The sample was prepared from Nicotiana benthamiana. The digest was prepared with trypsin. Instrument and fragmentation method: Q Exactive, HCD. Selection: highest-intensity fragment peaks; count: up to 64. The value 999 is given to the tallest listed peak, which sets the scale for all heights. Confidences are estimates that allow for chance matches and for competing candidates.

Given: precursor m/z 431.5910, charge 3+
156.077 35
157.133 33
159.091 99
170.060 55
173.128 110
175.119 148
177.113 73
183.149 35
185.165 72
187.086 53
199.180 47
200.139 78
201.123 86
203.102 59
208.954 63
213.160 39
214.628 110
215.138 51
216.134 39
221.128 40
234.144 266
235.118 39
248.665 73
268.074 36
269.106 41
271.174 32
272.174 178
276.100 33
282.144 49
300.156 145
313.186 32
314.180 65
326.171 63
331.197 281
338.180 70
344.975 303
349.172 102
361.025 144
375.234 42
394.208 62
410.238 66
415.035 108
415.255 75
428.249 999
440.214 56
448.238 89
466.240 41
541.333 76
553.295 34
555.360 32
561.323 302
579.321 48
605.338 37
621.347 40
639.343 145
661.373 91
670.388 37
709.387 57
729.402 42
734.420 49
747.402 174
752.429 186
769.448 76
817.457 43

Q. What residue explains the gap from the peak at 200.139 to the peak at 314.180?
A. A difference of 114.041 is observed; it matches asparagine (N), residue mass 114.043.

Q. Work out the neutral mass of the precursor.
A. Take the m/z, subtract 1.00728, multiply what remains by 3, and you get 1291.751 Da.

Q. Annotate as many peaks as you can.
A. 234.144 = y_2+ +SK | 331.197 = y_3+ +P | 428.249 = y_4+ +P | 214.628 = y_4++ | 541.333 = y_5+ +L | 271.174 = y_5++ | 769.448 = y_7+ +DL | 200.139 = b_2+ +AK | 314.180 = b_3+ +N | 639.343 = b_6+ +PLD | 752.429 = b_7+ +L | 216.134 = y_2-H2O+ | 313.186 = y_3-H2O+ | 410.238 = y_4-H2O+ | 394.208 = b_4-NH3+ | 734.420 = b_7-H2O+ | 282.144 = int. PPS | 326.171 = int. PLD | 440.214 = int. NPLD

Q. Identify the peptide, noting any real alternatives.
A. AKNPLDLLPPSK - almost certain